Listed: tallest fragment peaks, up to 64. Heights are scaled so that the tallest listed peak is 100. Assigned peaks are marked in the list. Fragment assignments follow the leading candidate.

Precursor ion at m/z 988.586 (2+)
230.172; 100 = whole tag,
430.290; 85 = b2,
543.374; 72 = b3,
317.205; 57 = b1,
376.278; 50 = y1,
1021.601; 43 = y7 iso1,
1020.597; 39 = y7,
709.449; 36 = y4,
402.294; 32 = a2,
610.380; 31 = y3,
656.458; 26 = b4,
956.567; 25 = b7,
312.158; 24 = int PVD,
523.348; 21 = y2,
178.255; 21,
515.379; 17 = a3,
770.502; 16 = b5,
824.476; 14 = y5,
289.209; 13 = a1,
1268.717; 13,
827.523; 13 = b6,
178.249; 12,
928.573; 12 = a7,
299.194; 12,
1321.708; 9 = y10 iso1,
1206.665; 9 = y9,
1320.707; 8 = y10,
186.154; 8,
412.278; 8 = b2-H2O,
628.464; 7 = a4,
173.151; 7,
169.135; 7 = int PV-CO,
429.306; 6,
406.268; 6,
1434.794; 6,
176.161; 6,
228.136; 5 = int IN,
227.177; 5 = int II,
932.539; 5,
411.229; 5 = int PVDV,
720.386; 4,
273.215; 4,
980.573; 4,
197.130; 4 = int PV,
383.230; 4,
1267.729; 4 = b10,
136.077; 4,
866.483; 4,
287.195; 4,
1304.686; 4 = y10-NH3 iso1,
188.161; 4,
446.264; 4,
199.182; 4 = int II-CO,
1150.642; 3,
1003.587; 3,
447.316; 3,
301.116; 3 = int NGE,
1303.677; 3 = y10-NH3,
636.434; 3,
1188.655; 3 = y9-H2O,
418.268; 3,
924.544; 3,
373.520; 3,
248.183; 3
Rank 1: [TMT6plex]-SIIINGEPVDVSFK[TMT6plex]
Confidence in the match: confident
Modified residues: a TMT 6/10/11-plex tag on the N-terminus and a TMT 6/10/11-plex tag on K14
Formula: C85[13C]8H152N18[15N]2O26
Calculated monoisotopic mass: 1975.1396 Da
Explained intensity: 83%
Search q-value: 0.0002
Taxon: Desulfitobacterium hafniense
Residues the ladder does not order: P8-V9

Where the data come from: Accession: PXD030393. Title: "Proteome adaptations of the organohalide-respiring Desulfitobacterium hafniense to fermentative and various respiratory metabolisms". Source species: Desulfitobacterium hafniense DCB-2. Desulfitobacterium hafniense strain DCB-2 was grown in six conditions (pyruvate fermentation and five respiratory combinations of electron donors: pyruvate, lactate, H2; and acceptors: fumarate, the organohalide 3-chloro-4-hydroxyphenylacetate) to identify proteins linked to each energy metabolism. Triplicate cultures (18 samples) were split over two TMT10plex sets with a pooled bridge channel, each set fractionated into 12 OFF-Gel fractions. Experimental condition: strain: DCB-2; material: cells; extract: OFF-Gel peptide fraction; fraction: 02. The peptides come from proteins digested with trypsin. The measurements used Orbitrap Fusion Lumos as the mass spectrometer and HCD for fragmentation.